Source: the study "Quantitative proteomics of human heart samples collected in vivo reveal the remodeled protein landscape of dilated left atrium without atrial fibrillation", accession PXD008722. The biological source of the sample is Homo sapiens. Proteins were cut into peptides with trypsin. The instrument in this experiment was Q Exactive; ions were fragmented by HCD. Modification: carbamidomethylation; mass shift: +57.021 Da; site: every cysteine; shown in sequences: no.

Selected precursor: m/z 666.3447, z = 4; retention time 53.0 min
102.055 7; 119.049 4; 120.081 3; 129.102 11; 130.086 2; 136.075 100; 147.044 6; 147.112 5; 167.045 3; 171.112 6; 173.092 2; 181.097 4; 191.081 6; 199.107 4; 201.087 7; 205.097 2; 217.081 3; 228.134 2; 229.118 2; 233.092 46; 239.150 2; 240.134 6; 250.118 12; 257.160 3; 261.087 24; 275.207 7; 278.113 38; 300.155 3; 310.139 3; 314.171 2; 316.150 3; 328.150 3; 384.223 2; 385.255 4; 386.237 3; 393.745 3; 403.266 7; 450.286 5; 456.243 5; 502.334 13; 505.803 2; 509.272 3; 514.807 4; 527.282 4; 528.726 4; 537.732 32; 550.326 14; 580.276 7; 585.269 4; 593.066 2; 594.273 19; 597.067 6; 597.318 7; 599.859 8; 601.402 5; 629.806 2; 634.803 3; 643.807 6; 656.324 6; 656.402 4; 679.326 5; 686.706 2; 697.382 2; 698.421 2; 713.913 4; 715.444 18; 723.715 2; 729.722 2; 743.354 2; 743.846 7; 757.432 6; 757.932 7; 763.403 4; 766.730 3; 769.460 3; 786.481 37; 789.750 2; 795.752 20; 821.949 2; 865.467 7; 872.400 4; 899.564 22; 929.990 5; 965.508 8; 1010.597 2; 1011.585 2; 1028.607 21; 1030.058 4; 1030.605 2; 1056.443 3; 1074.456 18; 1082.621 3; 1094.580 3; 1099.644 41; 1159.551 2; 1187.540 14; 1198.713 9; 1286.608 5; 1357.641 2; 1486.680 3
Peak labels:
y1 +K: 147.112
y2 +K: 275.207
y3 +Q: 403.266
y4 +V: 502.334
y5 +V: 601.402
y6 +N: 715.444
y6^3: 239.150
y7 +A: 786.481
y7^2: 393.745
y8 +I: 899.564
y8^2: 450.286
y9 +E: 1028.607
y9^2: 514.807
y10 +A: 1099.644
y10^2: 550.326
y11 +V: 1198.713
y11^2: 599.859
y12^2 +L: 656.402
y13^2 +D: 713.913
y14^2 +S: 757.432
y15^2 +E: 821.949
y16^2 +S: 865.467
y17^2 +E: 929.990
y18^2 +A: 965.508
y19^3 +K: 686.706
y20^3 +E: 729.722
y21^3 +T: 763.403
y22^3 +P: 795.752
y22^4: 597.067
b2 +YN: 278.113
y1-H2O: 129.102
y1-NH3: 130.086
y3-H2O: 385.255
y3-NH3: 386.237
y6-NH3: 698.421
y7-NH3: 769.460
y9-H2O: 1010.597
y9-NH3: 1011.585
y9-H2O^2: 505.803
y10-NH3: 1082.621
b2-NH3: 261.087
a2: 250.118
VA internal: 171.112
AE-CO internal: 173.092
PT-H2O internal: 181.097
PT internal: 199.107
AE internal: 201.087
ES internal: 217.081
VQ internal: 228.134
DL internal: 229.118
QK internal: 257.160
VAE internal: 300.155
PTE-H2O internal: 310.139
AEI internal: 314.171
SDL internal: 316.150
PTE internal: 328.150
ANVV internal: 384.223
PTEK internal: 456.243
PTEKA internal: 527.282
PTEKAE internal: 656.324
imm(E): 102.055
imm(Y): 136.075
y22^4 isotope: 597.318
y14^2 isotope: 757.932
Potential peptides: {"YNPTEKAESESDLVAEIANVVQKK": 0.99}
Modified residues: none; Molecular formula: C115H188N30O42; Explained intensity: 71%; Bond coverage: 22 of 23; Protein match: Peptidyl-glycine alpha-amidating monooxygenase (PAM, P19021); Position in protein: 410-433; Organism: Homo sapiens; Order taken from the database: Y1-N2